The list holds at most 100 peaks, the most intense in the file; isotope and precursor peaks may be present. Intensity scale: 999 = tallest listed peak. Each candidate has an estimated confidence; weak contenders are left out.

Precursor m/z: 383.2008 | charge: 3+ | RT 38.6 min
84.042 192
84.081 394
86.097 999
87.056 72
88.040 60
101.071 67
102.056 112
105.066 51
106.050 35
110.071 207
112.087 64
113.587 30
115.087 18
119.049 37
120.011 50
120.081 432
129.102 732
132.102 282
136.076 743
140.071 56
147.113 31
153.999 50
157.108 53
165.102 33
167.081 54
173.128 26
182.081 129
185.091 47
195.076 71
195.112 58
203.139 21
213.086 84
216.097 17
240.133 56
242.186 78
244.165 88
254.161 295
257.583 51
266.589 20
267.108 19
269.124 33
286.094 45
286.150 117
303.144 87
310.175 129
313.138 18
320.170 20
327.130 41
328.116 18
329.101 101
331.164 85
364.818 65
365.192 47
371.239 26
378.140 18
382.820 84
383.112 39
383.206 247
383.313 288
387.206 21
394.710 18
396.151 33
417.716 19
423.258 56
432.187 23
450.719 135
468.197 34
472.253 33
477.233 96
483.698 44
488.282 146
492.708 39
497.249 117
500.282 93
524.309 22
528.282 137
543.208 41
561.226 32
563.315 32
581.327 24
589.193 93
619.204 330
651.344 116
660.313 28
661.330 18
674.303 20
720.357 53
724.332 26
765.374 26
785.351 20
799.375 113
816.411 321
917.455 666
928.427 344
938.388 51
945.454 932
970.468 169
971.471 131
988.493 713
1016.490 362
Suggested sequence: RPENYREAL
Certainty: 99%
Competing matches: none in contention
Formula: C49H78N16O16
Precursor mass error: +2.1 ppm
Intensity explained: 49%
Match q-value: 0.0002
Protein: Cholinesterase (BCHE, P06276)
Protein's organism: Homo sapiens
Identified fragments:
y1: 132.102
y2: 203.139
y4: 488.282
y5: 651.344
y8(3+): 331.164
b2: 254.161
b4: 497.249
b5: 660.313
b6: 816.411
b7: 945.454
b8: 1016.490
b3-18: 365.192
b7-17: 928.427
a7: 917.455
a8: 988.493
L/I immonium: 86.097
N immonium: 87.056
E immonium: 102.056
R-17 immonium: 112.087
Y immonium: 136.076

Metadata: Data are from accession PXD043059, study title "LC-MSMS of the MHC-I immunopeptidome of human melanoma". The sample under study is from Homo sapiens. Conditions of this sample: extract: MHC class I immunoprecipitated peptides. Was there a digestion step? No, the peptides were measured without protease treatment. MS/MS acquired on orbitrap.